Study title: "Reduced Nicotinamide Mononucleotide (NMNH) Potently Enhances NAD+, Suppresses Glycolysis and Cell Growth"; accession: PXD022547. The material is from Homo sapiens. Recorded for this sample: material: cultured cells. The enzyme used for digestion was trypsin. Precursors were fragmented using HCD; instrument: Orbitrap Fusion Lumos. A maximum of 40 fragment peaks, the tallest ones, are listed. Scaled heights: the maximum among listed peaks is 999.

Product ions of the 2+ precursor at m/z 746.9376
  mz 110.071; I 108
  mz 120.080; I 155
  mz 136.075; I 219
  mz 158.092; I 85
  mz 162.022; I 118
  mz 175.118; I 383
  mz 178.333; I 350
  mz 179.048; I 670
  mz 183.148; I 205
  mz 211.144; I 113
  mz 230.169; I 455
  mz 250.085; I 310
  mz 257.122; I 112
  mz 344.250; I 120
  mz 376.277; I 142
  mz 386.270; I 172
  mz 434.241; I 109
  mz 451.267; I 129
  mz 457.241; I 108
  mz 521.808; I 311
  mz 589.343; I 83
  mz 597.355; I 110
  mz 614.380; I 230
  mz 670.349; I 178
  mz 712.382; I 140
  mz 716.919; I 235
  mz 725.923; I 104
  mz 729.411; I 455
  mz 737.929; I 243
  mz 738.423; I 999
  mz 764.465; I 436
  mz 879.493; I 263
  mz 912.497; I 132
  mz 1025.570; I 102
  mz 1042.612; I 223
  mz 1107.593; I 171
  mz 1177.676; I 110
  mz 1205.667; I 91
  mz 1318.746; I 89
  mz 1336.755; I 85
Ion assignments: 175.12 [y1 +R], 451.27 [y3 +YL], 764.47 [y6 +SLL], 879.49 [y7 +D], 1107.59 [y9 +LD], 386.27 [b1 +[TMT6plex]-R], 614.38 [b3 +LD], 729.41 [b4 +D], 1042.61 [b7 +SLL], 521.81 [b7 2+], 1205.67 [b8 +Y], 1318.75 [b9 +L], 158.09 [y1-NH3], 434.24 [y3-NH3], 597.36 [b3-NH3], 712.38 [b4-NH3], 912.50 [b6-NH3], 1025.57 [b7-NH3], 1177.68 [a8], 737.93 [precursor-H2O 2+], 738.42 [precursor-NH3 2+], 136.08 [Imm-Y], 230.17 [tag ion]
Candidate: [TMT6plex]-RLDDSLLYLR
Certainty: secure, 99%
PTMs: a TMT 6/10/11-plex tag on the N-terminus
Formula: C64[13C]4H114N17[15N]O19
Theoretical neutral mass: 1491.8612 Da
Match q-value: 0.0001
From protein: Large ribosomal subunit protein bL19m (MRPL19, P49406)
Precursor neutral mass: 1491.861 Da
Order not shown by the fragments: L2-D3, S5-L7